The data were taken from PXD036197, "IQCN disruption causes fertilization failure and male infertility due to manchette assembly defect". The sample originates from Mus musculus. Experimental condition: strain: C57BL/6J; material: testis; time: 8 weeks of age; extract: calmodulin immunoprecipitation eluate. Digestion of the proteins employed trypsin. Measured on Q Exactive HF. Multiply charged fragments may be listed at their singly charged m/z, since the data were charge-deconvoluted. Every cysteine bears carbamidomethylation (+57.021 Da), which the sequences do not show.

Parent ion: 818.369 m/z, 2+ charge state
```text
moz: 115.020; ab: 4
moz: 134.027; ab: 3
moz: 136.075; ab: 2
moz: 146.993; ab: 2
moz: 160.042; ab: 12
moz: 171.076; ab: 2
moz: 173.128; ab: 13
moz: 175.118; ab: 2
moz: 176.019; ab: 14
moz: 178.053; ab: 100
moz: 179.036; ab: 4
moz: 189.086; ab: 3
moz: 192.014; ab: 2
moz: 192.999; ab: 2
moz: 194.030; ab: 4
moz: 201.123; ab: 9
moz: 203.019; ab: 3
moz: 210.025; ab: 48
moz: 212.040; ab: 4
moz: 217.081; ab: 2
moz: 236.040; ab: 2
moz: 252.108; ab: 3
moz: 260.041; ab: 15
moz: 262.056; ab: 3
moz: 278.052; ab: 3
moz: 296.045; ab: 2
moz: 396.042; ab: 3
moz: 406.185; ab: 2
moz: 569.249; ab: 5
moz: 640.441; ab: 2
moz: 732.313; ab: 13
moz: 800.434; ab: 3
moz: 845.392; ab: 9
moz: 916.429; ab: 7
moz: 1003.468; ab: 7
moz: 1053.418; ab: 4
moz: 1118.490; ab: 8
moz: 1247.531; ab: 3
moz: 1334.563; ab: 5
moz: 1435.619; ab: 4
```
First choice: SLTSEDSALYYCAR
Reliability: low, 50%
Alternatives: SLTSEDSAIYYCAR [low, 50%]
The I/L forms fit the peaks equally well.
Annotation for the leading candidate:
* 732.313 = y5
* 173.128 = a2
* 845.392 = y6
* 201.123 = b2
* 1118.490 = y9
* 1003.468 = y8
* 916.429 = y7
* 569.249 = y4
* 1334.563 = y11
* 1435.619 = y12
* 1247.531 = y10
* 136.075 = immonium Y
* 175.118 = y1
* 406.185 = y3